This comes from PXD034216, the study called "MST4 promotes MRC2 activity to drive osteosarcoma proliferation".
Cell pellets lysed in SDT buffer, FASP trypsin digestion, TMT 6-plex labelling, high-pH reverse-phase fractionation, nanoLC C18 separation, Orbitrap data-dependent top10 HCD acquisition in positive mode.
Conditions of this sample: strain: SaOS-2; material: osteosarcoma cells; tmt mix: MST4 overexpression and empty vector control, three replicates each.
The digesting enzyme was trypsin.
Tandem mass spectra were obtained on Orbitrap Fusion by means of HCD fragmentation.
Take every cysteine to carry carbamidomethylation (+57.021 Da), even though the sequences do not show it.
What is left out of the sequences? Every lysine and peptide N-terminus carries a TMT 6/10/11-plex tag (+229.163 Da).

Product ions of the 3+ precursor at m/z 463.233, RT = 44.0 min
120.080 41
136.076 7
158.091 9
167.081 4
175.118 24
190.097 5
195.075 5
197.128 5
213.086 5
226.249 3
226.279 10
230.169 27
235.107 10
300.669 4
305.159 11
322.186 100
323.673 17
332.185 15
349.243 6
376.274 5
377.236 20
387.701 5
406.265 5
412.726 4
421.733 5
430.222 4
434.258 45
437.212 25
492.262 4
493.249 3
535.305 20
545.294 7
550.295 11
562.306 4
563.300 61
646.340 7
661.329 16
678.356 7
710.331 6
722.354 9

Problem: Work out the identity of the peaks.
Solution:
- y1 +R, 175.118
- y2 +F, 322.186
- y3 +D, 437.212
- y4 +L, 550.295
- y5 +Q, 678.356
- b1 +F, 377.236
- b2 +G, 434.258
- b3 +E, 563.300
- b4 +M(ox), 710.331
- y1-NH3, 158.091
- y2-NH3, 305.159
- y5-NH3, 661.329
- b3-H2O, 545.294
- b4-CH4SO, 646.340
- a1, 349.243
- a2, 406.265
- a3, 535.305
- immonium F, 120.080
- cleaved tag, 230.169

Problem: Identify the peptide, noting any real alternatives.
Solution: FGEM(ox)QLDFR 99%

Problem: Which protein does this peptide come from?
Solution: Dolichyl-diphosphooligosaccharide--protein glycosyltransferase subunit STT3B (STT3B, Q8TCJ2), residues 725 to 733.